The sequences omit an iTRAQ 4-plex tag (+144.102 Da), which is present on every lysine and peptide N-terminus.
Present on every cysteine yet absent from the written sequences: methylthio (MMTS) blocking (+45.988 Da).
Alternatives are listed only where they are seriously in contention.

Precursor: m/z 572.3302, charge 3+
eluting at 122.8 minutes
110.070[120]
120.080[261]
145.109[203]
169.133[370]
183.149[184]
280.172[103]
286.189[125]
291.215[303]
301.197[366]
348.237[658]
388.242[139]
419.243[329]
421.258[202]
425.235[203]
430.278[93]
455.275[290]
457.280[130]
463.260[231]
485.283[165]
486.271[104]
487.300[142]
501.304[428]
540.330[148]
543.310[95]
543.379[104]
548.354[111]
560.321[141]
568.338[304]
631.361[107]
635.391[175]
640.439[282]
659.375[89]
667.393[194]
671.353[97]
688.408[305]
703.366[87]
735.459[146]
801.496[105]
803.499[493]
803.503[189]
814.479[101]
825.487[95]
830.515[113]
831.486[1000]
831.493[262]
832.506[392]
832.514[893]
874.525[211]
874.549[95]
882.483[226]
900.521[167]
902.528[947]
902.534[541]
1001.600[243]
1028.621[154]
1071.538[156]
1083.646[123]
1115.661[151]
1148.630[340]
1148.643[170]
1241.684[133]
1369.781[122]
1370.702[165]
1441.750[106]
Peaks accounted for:
mz,ion
348.24,y2
291.22,y1
120.08,imm. F
882.48,b7
145.11,intact tag
421.26,b2
667.39,b4
635.39,y5
540.33,a3
548.35,y4
Rank 1: YIFVTGGVVSSLGK
Chance of being right: 90%
Elemental formula: C75[13C]6H131N17[15N]2O21 | Monoisotopic mass: 1713.9909 Da | Intensity explained: 16% | Bond coverage: 7 of 13 | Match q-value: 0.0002 | Source protein: CTP synthase (pyrG, B5EPM5) | Observed mass: 1713.969 Da

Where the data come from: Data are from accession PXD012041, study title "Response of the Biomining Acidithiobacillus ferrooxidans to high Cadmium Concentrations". The sample is from Acidithiobacillus ferrooxidans ATCC 53993. Sample conditions: strain: ATCC 53993; material: cells; itraq mix: control (114), adapted to 100 mM CdSO4 (115), 60 min shock in 75 mM CdSO4 (116). The proteins underwent trypsin digestion. MS used: TripleTOF 5600.